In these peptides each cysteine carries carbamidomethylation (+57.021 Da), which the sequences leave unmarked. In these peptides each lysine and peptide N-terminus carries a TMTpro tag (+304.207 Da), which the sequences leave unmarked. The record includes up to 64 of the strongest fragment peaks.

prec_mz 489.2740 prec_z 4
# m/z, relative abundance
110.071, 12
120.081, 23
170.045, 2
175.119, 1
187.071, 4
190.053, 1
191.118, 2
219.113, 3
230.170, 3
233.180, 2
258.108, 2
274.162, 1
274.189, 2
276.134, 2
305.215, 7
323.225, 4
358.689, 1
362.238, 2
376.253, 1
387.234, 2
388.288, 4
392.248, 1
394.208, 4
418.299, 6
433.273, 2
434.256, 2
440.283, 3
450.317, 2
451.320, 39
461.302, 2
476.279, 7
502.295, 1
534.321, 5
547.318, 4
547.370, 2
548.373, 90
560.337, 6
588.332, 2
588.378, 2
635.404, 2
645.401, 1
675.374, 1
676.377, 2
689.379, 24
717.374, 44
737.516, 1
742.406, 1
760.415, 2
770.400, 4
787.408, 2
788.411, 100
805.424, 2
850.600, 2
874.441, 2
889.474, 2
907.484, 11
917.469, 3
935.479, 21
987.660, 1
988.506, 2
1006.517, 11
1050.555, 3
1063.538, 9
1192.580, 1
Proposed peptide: GNAQESLDTVSPK (confident)
Modified residues: only the fixed ones
Precursor mass error: +0.2 ppm
Cleavages seen: 7 of 12
Neutral mass: 1953.067 Da
Interpreted peaks: 258.108 -> internal QE; 305.215 -> whole tag; 362.238 -> b1; 451.320 -> y1; 476.279 -> b2; 547.318 -> b3; 548.373 -> y2; 635.404 -> y3; 675.374 -> b4; 788.411 -> y12-NH3^2

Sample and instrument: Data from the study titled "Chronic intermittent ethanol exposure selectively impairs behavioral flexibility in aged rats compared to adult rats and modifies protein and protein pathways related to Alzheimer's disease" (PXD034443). Species: Rattus norvegicus. Sample conditions: material: hippocampus; time: aged (70 weeks old at start); tmt mix: ethanol gavage and water gavage rats; fraction: 20. Protein digestion was performed with trypsin. Measurements were performed with Q Exactive HF as the instrument.